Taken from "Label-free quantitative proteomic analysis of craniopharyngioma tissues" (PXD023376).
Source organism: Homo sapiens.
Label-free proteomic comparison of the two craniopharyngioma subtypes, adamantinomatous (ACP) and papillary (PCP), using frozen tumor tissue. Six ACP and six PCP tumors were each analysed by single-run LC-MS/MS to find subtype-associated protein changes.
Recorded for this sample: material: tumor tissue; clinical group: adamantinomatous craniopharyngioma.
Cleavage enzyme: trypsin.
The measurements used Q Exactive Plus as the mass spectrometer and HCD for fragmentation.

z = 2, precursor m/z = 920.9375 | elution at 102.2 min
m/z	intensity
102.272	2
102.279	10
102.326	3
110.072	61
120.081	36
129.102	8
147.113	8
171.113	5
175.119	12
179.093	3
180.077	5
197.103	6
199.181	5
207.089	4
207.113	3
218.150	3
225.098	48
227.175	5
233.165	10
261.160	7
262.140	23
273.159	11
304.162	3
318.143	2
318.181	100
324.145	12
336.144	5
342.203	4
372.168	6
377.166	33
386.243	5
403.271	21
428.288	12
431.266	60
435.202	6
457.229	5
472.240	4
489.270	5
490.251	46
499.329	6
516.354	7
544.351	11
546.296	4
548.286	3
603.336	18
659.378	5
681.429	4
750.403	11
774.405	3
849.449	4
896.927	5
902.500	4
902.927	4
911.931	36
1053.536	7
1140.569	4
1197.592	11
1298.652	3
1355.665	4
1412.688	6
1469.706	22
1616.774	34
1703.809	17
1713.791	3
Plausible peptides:
1. HSFGGGTGSGFTSLLMER | 0.99
Mods: none; Molecular formula: C79H121N23O26S; Precursor mass error: +1.7 ppm; Share of listed intensity explained: 39%; Bond coverage: 14 of 17; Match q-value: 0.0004; Observed mass: 1839.860 Da; Termini: one end was not made by the enzyme; Residues whose order the peaks leave open: G10-F11, T12-L14
Ions assigned:
102.272	2	n/a
102.279	10	n/a
102.326	3	n/a
110.072	61	Imm-H
120.081	36	Imm-F
129.102	8	n/a
147.113	8	n/a
171.113	5	n/a
175.119	12	y1
179.093	3	n/a
180.077	5	n/a
197.103	6	a2
199.181	5	n/a
207.089	4	b2-H2O
207.113	3	n/a
218.150	3	n/a
225.098	48	b2
227.175	5	n/a
233.165	10	n/a
261.160	7	n/a
262.140	23	n/a
273.159	11	n/a
304.162	3	y2
318.143	2	n/a
318.181	100	n/a
324.145	12	n/a
336.144	5	n/a
342.203	4	n/a
372.168	6	b3
377.166	33	n/a
386.243	5	n/a
403.271	21	n/a
428.288	12	n/a
431.266	60	n/a
435.202	6	y3
457.229	5	n/a
472.240	4	n/a
489.270	5	n/a
490.251	46	n/a
499.329	6	n/a
516.354	7	n/a
544.351	11	n/a
546.296	4	n/a
548.286	3	y4
603.336	18	n/a
659.378	5	n/a
681.429	4	n/a
750.403	11	n/a
774.405	3	n/a
849.449	4	y7
896.927	5	n/a
902.500	4	n/a
902.927	4	n/a
911.931	36	precursor-H2O^2
1053.536	7	y9
1140.569	4	y10
1197.592	11	y11
1298.652	3	y12
1355.665	4	y13
1412.688	6	y14
1469.706	22	y15
1616.774	34	y16
1703.809	17	y17
1713.791	3	n/a